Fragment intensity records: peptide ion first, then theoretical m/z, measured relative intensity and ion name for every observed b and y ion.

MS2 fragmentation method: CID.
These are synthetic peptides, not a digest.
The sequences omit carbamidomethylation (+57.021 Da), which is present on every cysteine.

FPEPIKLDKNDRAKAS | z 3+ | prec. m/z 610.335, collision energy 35
177.09 1 y2
245.13 4 b2
305.18 1 y3
324.18 1 y6++
374.17 6 b3
376.22 1 y4
381.20 2 y7++
413.25 1 b7++
445.25 21 y8++
470.76 3 b8++
471.22 2 b4
502.76 4 y9++
532.32 5 y5
534.81 4 b9++
559.30 6 y10++
584.31 6 b5
623.35 4 y11++
647.35 2 y6
649.34 3 b11++
679.89 2 y12++
712.40 2 b6
727.39 2 b12++
728.42 100 y13++
761.39 5 y7
762.91 1 b13++
792.94 31 y14++
825.49 1 b7
826.96 14 b14++
841.47 23 y15++
862.48 4 b15++
889.48 4 y8
940.51 10 b8
1004.51 1 y9
1068.61 1 b9
1117.60 1 y10
1245.69 1 y11
1297.68 1 b11

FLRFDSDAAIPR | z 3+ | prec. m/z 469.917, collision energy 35
136.59 1 y2++
175.12 4 y1
193.13 4 y3++
209.13 1 b3++
228.65 4 y4++
261.16 4 b2
264.17 18 y5++
272.17 80 y2
321.68 6 y6++
340.18 5 b5++
365.20 3 y7++
383.70 7 b6++
385.26 98 y3
417.26 5 b3
441.21 39 b7++
456.29 100 y4
476.73 27 b8++
512.25 46 b9++
527.33 42 y5
564.33 1 b4
568.79 16 b10++
574.30 15 y10++
617.32 1 b11++
630.84 5 y11++
642.36 6 y6
679.36 10 b5
729.39 2 y7
766.39 10 b6
881.42 19 b7
952.45 8 b8
1023.49 15 b9
1136.57 1 b10

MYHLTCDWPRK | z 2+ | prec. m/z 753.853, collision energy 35
295.11 1 b2
303.21 1 y2
351.19 1 y5++
400.27 11 y3
431.21 1 y6++
432.17 25 b3
461.18 1 b7++
481.73 1 y7++
538.27 1 y8++
545.25 11 b4
554.22 1 b8++
586.35 100 y4
602.75 1 b9++
606.80 61 y9++
646.30 8 b5
680.80 13 b10++
688.33 8 y10++
701.37 6 y5
806.33 2 b6
861.40 12 y6
921.36 75 b7
962.45 38 y7
1075.54 24 y8
1107.44 12 b8
1204.49 1 b9
1212.59 4 y9
1360.59 1 b10
1375.66 1 y10